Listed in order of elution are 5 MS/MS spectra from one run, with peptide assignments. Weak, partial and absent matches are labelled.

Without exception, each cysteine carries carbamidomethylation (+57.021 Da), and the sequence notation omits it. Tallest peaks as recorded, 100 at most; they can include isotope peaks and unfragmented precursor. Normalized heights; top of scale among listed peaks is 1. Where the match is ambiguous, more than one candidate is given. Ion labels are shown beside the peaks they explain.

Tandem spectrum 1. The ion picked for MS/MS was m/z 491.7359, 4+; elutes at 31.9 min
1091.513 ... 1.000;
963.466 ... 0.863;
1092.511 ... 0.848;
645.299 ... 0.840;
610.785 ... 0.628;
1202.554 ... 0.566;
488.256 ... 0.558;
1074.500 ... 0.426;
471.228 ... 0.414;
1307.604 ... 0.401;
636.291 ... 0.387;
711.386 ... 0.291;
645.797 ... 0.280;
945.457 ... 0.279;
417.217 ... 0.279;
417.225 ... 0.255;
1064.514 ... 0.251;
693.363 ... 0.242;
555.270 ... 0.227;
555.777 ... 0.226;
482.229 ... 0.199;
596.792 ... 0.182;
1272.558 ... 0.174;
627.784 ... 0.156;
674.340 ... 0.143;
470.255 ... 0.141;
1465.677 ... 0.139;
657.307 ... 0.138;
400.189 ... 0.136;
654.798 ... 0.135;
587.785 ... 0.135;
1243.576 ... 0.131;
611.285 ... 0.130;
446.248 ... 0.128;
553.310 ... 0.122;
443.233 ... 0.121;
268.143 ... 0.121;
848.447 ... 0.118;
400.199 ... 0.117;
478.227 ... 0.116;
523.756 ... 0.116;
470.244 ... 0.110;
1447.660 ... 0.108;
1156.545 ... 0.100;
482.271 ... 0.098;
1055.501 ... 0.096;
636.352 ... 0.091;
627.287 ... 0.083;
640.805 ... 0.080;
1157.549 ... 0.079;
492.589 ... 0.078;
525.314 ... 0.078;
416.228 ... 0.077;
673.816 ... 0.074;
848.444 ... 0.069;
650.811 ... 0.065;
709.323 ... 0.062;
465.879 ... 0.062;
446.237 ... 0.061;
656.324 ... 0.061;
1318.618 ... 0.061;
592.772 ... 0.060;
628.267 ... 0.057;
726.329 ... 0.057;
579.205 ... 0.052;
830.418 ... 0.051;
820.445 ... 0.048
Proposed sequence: no reliable match

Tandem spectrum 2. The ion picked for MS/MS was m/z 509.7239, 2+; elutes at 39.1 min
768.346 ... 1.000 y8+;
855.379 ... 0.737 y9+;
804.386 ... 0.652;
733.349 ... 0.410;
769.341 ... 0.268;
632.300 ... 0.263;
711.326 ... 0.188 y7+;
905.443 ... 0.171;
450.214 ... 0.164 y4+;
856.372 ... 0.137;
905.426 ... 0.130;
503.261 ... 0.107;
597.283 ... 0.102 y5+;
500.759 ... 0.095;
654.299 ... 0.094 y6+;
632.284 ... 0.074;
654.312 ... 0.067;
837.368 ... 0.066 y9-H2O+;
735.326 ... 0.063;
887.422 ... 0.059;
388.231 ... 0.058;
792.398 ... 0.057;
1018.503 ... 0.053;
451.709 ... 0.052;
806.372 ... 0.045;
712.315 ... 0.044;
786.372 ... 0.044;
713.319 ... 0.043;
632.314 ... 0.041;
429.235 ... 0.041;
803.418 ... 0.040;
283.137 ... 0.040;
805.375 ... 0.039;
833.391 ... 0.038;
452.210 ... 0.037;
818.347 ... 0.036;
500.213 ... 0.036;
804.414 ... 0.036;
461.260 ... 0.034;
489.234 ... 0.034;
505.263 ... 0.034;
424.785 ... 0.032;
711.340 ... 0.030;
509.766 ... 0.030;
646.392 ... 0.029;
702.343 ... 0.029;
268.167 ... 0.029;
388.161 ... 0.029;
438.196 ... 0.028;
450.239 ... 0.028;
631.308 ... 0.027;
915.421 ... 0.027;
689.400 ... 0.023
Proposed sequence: YSGGGFSGMR
How sure: 0.99

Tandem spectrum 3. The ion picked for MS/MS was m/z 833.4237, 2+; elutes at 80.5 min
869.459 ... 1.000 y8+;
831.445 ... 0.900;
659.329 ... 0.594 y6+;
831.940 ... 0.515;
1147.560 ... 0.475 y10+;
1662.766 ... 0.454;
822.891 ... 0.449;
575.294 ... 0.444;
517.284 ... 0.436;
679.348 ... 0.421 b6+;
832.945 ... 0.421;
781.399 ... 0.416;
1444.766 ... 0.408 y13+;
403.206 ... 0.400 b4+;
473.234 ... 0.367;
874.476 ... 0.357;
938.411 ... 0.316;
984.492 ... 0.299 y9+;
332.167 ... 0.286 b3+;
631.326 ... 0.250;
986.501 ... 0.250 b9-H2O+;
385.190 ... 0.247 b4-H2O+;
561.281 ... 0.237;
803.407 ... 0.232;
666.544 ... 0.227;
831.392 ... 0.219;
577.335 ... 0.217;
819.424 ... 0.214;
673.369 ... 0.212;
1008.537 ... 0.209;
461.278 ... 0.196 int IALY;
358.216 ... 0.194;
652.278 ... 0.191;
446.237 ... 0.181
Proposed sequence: SMIALYDPIGPAMQR via the M+3 peak
How sure: 0.99

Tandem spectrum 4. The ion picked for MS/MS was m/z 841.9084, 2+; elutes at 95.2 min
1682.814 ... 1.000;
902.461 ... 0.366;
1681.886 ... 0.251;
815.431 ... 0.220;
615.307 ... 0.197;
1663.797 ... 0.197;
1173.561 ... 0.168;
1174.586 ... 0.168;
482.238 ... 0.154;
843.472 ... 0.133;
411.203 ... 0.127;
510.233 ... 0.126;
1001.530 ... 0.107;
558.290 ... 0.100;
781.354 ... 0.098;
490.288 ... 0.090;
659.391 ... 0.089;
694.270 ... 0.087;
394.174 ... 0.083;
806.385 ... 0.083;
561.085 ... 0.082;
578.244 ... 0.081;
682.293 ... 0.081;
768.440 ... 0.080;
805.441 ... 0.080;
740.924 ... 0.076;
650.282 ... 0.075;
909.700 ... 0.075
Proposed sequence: none found

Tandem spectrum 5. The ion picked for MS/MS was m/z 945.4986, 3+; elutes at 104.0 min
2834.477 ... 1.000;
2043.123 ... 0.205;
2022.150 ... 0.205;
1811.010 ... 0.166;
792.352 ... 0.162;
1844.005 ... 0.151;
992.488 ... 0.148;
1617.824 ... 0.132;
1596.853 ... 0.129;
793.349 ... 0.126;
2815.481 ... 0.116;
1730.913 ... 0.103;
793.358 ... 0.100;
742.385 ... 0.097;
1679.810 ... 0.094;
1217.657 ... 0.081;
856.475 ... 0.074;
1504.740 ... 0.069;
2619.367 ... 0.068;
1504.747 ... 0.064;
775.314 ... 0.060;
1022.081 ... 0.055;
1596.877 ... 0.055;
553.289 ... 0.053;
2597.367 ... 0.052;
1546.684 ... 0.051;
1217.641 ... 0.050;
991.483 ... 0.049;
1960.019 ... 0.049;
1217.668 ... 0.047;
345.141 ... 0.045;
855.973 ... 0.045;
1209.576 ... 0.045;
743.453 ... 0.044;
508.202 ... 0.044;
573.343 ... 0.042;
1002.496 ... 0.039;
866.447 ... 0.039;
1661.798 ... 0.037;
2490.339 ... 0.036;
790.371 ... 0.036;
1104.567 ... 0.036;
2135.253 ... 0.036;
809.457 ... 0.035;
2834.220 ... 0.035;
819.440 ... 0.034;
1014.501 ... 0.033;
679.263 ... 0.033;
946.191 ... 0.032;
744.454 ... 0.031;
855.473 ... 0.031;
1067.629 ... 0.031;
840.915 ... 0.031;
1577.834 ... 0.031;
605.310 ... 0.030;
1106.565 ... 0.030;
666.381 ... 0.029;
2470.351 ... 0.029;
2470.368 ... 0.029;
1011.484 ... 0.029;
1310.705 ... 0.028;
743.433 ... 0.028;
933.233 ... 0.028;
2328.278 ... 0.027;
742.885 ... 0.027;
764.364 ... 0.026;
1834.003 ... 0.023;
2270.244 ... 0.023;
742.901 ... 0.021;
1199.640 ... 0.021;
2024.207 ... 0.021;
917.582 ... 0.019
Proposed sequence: unknown

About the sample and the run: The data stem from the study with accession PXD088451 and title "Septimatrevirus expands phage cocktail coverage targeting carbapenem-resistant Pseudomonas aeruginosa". Proteolysis was carried out with trypsin. Acquired on timsTOF HT.